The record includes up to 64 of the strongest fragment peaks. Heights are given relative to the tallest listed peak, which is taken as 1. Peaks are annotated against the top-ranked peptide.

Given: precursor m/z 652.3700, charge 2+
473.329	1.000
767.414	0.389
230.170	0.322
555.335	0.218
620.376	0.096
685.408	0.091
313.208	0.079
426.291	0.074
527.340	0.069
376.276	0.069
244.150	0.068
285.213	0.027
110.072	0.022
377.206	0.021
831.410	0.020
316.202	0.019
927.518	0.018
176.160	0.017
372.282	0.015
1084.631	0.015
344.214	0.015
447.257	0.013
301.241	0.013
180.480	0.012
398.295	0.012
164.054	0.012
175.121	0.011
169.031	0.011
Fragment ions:
* 376.276 = y1 +K[+229.1629]
* 473.329 = y2 +P
* 685.408 = y4 +PD
* 377.206 = b1 +[+229.1629]-M[+15.9949]
* 831.410 = b5
* 426.291 = b2-CH4SO
* 555.335 = b3-CH4SO
* 767.414 = b5-CH4SO
* 230.170 = whole tag
Match: [+229.1629]-M[+15.9949]LEPDPK[+229.1629] - very strong, 98%
Mods: a TMT 6/10/11-plex tag on the N-terminus, oxidation on M1 and a TMT 6/10/11-plex tag on K7; Chemical formula: C52[13C]8H100N10[15N]2O17S; Bonds covered: 4 of 6; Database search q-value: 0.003; Precursor neutral mass: 1302.725 Da; Peptide ends: one end was not made by the enzyme; Order not shown by the fragments: L2-E3, P4-D5

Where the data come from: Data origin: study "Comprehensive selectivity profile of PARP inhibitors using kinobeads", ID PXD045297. The sample under study is from Homo sapiens. Kinobeads competition pull-down with PARP inhibitors (olaparib, talazoparib, niraparib) in a lysate mix of human cell lines and placenta, in a 9-point dose-response with TMT quantification. The aim is to find kinase off-targets of each inhibitor. Experimental condition: material: lysate mix of HEK293, K-562, HepG2 cells and placenta; method: kinobeads pull-down, TMT labelled. Protease for the digest: trypsin.